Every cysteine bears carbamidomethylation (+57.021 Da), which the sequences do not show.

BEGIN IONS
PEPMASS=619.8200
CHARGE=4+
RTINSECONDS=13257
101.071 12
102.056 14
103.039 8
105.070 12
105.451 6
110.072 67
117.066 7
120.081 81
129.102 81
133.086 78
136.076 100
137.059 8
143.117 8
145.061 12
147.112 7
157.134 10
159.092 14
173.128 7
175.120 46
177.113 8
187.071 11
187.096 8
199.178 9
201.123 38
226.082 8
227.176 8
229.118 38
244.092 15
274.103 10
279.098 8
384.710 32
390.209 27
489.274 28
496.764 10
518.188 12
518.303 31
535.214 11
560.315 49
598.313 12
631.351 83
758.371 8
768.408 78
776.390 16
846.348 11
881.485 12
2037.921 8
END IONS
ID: SGENFKLLYDLADQLHAAVGASR picked at isotope +1
How sure: very likely, 90%
Theoretical neutral mass: 2474.2554 Da; Matched intensity: 74%; Protein: Electron transfer flavoprotein subunit alpha, mitochondrial (ETFA, P13804); Protein positions: 227-249; Measured neutral mass: 2475.251 Da (M+1 peak); Residues the ladder does not order: S1-G2, N4-F5, K6-L7, L8-L11, A12-Q14, G20-S22
Matched peaks: {"imm Q": 101.071, "imm E": 102.056, "imm H": 110.072, "a2": 117.066, "imm F": 120.081, "imm Y": 136.076, "b2": 145.061, "y1": 175.120, "internal GE": 187.071, "y4-NH3^2+": 187.096, "internal DL-CO": 201.123, "internal EN-H2O": 226.082, "internal LL": 227.176, "internal DL": 229.118, "internal EN": 244.092, "b3": 274.103, "internal YD": 279.098, "y8^2+": 384.710, "y4": 390.209, "y5": 489.274, "y10-NH3^2+": 496.764, "b5-NH3": 518.188, "b5": 535.214, "y6": 560.315, "y12^2+": 598.313, "y7": 631.351, "b7-H2O": 758.371, "y8": 768.408, "b7": 776.390, "y9": 881.485}

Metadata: The sample is from Homo sapiens. Conditions of this sample: material: fibroblast cells; treatment: interleukin 1-beta; extract: nuclear protein fraction; method: data-dependent LC-MS/MS, Q Exactive, label-free. Peptides were generated by digestion with trypsin. The spectra were recorded with HCD fragmentation.